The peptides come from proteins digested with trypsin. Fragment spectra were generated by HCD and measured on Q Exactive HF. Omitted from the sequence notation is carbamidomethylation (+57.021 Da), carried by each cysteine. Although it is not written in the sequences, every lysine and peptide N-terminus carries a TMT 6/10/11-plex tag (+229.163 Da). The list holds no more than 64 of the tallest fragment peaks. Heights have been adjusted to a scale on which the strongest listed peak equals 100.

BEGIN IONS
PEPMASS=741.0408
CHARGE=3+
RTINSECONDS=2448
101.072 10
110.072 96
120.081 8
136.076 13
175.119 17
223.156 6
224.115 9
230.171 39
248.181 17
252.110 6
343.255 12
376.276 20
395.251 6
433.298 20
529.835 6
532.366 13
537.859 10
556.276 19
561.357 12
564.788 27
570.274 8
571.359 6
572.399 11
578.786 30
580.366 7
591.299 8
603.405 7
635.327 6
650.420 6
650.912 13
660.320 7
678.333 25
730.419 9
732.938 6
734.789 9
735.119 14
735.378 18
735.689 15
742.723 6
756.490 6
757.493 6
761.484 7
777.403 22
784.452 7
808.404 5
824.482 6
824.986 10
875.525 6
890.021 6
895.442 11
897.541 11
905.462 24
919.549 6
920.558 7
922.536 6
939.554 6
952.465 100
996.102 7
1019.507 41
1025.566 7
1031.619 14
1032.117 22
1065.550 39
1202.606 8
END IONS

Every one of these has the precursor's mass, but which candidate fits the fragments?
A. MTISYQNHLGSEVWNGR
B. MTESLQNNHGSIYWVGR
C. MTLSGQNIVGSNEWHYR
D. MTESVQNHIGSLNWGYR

MTESVQNHIGSLNWGYR, candidate D.

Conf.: secure, 99%
Fragment annotation: 101.072 (imm(Q)), 110.072 (imm(H)), 136.076 (imm(Y)), 175.119 (y1), 224.115 (int NH-CO), 230.171 (intact tag), 252.110 (int NH), 570.274 (b8-NH3²⁺), 578.786 (b8²⁺), 591.299 (b3), 635.327 (b9²⁺), 660.320 (b4-H2O), 678.333 (b4), 777.403 (b5), 808.404 (y6), 895.442 (y7), 905.462 (b6), 952.465 (y8), 1019.507 (b7), 1065.550 (y9), 1202.606 (y10)